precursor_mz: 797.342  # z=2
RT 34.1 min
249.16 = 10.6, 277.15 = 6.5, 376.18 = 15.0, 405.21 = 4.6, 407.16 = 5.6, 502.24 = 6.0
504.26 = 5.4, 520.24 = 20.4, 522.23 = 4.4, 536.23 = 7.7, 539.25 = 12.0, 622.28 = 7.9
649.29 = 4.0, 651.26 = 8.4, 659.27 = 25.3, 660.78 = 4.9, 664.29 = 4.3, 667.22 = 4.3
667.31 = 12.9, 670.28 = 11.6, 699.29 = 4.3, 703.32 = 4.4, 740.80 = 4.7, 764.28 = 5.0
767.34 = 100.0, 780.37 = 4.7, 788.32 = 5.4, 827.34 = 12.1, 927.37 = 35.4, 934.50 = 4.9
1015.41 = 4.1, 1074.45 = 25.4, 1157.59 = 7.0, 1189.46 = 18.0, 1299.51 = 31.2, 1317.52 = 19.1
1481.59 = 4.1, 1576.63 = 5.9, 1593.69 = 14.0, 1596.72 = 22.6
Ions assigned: a2 at 249.16; b2 at 277.15; y4 at 376.18; b3 at 405.21; b4-H2O at 502.24; b4 at 520.24; y5 at 539.25; b5-H2O at 649.29; y11^2+ at 659.27; b5 at 667.31; y6 at 670.28; y12^2+ at 740.80; y7 at 767.34; b6 at 827.34; y8 at 927.37; y9 at 1074.45; y10 at 1189.46; y11-H2O at 1299.51; y11 at 1317.52
Shortlist:
#1 LYQDFC(+57.02)PMYDGGK [99%]
Formula: C71H100N16O22S2
Calculated mass: 1592.6640 Da
Intensity explained: 73%
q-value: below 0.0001
Protein match: Hypothetical lipoprotein (Fjoh_3066, A5FFE1)
Protein positions: 188-200
Neutral mass: 1592.669 Da

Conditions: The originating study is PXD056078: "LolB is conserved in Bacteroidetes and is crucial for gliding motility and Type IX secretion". Organism of origin: Flavobacterium johnsoniae. Digestion: trypsin. Spectra from timsTOF Pro.